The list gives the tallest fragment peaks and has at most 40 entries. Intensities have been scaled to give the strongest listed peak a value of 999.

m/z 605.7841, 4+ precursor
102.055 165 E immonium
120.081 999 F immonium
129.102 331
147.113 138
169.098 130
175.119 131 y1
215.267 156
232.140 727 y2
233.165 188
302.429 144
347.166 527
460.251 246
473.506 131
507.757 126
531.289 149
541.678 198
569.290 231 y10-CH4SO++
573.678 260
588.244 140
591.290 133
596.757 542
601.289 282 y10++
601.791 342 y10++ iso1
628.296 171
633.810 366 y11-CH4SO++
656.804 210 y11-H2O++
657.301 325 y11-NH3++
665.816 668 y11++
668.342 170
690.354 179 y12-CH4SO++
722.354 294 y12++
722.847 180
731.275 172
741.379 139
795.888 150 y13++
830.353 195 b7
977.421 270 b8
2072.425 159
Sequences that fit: {"VNKDDEEFIESNK(cm)M(ox)HAINGR": 0.35, "another sequence or form": 0.65}
Precursor neutral mass: 2419.107 Da

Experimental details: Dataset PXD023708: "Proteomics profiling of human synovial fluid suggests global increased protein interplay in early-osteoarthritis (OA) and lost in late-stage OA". The biological source of the sample is Homo sapiens. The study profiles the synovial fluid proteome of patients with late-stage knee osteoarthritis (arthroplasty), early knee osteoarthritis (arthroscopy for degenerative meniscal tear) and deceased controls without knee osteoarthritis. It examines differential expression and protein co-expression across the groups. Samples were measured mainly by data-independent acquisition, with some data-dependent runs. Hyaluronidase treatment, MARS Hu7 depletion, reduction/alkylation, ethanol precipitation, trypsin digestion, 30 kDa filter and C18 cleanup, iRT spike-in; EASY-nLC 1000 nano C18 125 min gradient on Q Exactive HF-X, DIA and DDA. Conditions of this sample: material: synovial fluid; clinical group: knee osteoarthritis. Proteins were subjected to digestion with trypsin. Precursors were fragmented using HCD; instrument: Q Exactive HF-X.